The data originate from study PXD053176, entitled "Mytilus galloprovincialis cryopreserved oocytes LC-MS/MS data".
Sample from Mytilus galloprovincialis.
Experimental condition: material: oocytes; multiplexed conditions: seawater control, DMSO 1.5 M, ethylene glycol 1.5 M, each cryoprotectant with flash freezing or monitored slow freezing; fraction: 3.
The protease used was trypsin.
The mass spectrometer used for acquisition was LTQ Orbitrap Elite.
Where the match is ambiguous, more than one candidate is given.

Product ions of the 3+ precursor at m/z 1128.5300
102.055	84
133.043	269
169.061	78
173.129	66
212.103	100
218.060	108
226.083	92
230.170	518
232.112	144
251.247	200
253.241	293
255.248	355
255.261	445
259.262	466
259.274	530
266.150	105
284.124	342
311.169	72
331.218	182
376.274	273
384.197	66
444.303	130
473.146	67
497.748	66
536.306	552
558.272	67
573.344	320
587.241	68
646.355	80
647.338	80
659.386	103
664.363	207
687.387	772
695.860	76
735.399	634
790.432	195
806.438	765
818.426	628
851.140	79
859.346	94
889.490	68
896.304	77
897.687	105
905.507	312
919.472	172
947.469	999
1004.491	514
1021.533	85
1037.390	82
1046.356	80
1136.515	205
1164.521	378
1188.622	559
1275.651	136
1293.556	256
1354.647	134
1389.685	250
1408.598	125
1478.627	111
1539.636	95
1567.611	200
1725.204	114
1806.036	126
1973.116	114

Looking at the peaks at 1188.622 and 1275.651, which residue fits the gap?
The gap comes to 87.029. The residue that fits is serine (S), residue mass 87.032.

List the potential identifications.
(tmt)-TIENMEGC(cam)ENC(cam)VQTVNSPADVAAQC(cam)K(tmt)
Posterior probability: 0.99

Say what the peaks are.
  102.06 immonium E
  133.04 immonium C(cam)
  218.06 GC(cam) internal
  230.17 intact tag
  284.12 PAD internal
  331.22 b1
  376.27 y1
  444.30 b2
  536.31 y2
  573.34 b3
  646.36 y3-H2O
  647.34 y3-NH3
  664.36 y3
  687.39 b4
  735.40 y4
  790.43 a5
  806.44 y5
  818.43 b5
  905.51 y6
  919.47 a6
  947.47 b6
  1004.49 b7
  1164.52 b8
  1188.62 y9
  1275.65 y10
  1293.56 b9
  1389.69 y11